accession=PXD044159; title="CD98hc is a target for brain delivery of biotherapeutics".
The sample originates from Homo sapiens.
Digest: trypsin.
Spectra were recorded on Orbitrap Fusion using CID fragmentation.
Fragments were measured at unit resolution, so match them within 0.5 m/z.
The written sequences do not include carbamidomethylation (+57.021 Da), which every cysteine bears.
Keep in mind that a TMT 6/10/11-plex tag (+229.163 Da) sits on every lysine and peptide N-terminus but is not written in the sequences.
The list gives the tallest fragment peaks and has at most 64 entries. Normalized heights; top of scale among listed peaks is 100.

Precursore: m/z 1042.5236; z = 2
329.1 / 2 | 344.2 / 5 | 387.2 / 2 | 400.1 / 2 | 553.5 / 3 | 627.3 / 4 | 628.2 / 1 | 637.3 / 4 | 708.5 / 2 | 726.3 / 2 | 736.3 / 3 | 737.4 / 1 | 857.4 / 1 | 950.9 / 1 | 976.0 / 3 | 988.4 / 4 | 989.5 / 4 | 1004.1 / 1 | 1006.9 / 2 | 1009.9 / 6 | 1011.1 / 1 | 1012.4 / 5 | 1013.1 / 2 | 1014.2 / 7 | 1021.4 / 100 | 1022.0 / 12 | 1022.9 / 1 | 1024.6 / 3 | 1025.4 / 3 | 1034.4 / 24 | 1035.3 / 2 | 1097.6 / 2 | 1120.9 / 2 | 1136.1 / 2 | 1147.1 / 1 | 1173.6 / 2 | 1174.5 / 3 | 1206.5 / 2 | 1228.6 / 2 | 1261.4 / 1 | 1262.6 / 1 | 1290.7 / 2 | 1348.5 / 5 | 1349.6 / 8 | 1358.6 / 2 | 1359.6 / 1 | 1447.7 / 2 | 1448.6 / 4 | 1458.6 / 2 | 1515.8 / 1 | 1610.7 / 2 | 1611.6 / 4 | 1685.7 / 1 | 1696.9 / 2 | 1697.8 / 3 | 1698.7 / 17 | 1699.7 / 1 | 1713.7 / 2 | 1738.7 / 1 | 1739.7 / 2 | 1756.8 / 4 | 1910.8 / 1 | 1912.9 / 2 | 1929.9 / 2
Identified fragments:
precursor-NH3++ 1034.4
y(14)+ 1348.5
b(3)+ 637.3
y(7)+ 627.3
y(10)+ 988.4
y(12)+ 1174.5
y(17)+ 1697.8
b(4)+ 736.3
y(16)+ 1610.7
b(10)+ 1358.6
y(4)+ 400.1
y(7)+ isotope 628.2
b(4)+ isotope 737.4
b(10)+ isotope 1359.6
Best match: R(cit)SYVSSGEMMVGGLAPGR - good
Chemical formula: C85[13C]4H147N24[15N]O28S2
Calculated mass: 2083.0393 Da
Bonds covered: 9 of 17
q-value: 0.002
Taxon: Homo sapiens
Precursor neutral mass: 2083.033 Da